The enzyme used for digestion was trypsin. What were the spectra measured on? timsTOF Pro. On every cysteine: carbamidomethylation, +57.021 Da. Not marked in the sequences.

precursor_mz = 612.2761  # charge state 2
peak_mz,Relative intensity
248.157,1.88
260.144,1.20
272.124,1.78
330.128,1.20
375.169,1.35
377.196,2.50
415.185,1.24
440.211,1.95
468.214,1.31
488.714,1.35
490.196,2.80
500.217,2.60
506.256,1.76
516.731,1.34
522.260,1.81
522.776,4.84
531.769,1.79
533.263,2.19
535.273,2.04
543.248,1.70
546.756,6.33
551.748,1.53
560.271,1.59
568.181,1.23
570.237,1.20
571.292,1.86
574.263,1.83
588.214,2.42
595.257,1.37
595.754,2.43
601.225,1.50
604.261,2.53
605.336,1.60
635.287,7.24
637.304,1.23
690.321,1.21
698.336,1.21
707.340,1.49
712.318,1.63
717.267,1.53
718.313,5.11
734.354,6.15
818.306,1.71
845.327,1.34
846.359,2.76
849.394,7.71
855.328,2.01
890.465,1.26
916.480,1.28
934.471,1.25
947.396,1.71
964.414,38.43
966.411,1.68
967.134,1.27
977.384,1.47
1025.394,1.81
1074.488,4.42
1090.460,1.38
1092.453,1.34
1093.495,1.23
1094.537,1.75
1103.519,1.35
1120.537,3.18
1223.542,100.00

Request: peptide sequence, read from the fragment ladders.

From precursor m/z 612.2761 and charge 2+, the neutral mass comes to 1222.538 Da.

The y series is read from the C-terminus and starts from water plus a proton (19.018):
y2 248.157: +229.139 = a gap, perhaps K + T
y3 377.196: +129.039 = E
y5 635.287: +258.091 = perhaps E + E
y6 734.354: +99.067 = V
y7 849.394: +115.040 = D
y8 964.414: +115.020 = D
The gap from the last y ion to the whole peptide (MH+) is 259.13, which corresponds to a gap, perhaps K + M

Reading from the N-terminal end, the b series starts at a proton (1.007):
b2 260.144: +259.137 = a gap, perhaps K + M
b3 375.169: +115.025 = D
b4 490.196: +115.027 = D
b6 718.313: +228.117 = a gap, perhaps D + L/I, or E + V

The complement of y 635.287 lies 129.05 from b 718.313: E
The complement of y 377.196 lies 129.04 from b 718.313: E

These singly charged ions give only part of the sequence: <259.137>DDVEEE<229.139>.

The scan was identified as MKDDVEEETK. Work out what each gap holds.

Gap 259.137 -> MK (259.135)
Gap 229.139 -> TK (229.143)
Calculated mass 1222.539 Da; observed 1222.538 Da.

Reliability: 99%
Interpreted peaks:
248.157  y2
260.144  b2
330.128  int DDV
375.169  b3
377.196  y3
490.196  b4
546.756  y9^2+
635.287  y5
718.313  b6
734.354  y6
849.394  y7
947.396  y8-NH3
964.414  y8
1074.488  y9-H2O
1223.542  precursor